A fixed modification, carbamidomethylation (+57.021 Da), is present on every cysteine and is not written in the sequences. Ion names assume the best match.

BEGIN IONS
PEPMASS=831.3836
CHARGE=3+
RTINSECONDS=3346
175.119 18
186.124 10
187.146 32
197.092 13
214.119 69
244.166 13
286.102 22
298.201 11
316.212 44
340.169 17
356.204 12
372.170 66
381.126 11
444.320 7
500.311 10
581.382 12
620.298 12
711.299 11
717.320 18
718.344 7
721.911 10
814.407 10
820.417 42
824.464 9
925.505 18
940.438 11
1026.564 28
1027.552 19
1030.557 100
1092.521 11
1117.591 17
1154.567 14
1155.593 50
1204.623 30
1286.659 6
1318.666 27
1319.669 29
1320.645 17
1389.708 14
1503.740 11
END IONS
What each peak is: [(187.146, "y3^2+"), (444.320, "y4"), (581.382, "y5"), (824.464, "y7"), (925.505, "y8"), (1026.564, "y9"), (1155.593, "y10"), (1318.666, "y11"), (1389.708, "y12"), (1503.740, "y13"), (214.119, "b2"), (197.092, "b2-NH3"), (186.124, "a2"), (1319.669, "y11 M+1")]
Peptide candidates:
#1 VNLDSGCNENAYETTNEHALIK (confidence 99%)
Modifications: only the fixed ones; Molecular formula: C103H162N30O40S; Error: +0.2 ppm; Intensity explained: 37%; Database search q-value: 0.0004; Order not fixed by the main ion series: V1-N2, L3-E9, N16-E17, L20-K22

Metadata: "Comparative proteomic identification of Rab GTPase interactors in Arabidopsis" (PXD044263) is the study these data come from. Species sampled: Arabidopsis thaliana. The sample: strain: Col-0; material: roots; treatment: naphthyl acetic acid; dose: 5 µM; time: 3 days after treatment (17 days growth); medium: 0.3x Murashige and Skoog, 1% sucrose, liquid; extract: anti-GFP co-immunoprecipitation of crosslinked microsomes. The digesting enzyme was trypsin. The mass spectrometer was Q Exactive.